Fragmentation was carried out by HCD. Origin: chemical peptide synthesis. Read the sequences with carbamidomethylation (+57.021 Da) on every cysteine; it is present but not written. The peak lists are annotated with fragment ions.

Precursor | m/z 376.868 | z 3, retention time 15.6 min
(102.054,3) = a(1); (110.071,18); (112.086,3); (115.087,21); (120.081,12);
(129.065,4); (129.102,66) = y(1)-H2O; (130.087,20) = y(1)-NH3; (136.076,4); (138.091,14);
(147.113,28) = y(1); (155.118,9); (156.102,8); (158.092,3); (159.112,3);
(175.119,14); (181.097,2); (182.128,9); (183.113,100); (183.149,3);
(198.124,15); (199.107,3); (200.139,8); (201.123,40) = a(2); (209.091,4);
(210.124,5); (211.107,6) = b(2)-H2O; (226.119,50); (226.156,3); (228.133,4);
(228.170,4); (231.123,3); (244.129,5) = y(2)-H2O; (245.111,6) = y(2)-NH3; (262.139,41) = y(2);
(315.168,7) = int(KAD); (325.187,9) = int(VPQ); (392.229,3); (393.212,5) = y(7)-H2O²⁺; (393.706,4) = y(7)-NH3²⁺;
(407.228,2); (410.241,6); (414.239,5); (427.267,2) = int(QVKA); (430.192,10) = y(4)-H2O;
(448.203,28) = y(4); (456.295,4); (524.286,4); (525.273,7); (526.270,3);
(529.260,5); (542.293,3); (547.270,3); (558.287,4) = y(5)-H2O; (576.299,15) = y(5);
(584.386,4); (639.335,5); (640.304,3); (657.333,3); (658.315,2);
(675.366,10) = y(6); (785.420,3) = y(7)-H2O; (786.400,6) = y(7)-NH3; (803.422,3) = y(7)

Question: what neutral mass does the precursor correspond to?
Neutral mass: 1127.582 Da; formula: (m/z − 1.00728) × 3.

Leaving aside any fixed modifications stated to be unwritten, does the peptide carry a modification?
The answer is no.

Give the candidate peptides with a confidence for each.
EVPQVKADDK, probability 99%

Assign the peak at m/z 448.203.
That peak, m/z 448.203, is y(4): the last 4 residues (ADDK), charge 1+.

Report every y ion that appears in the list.
y1, y2, y4, y5, y6 and y7.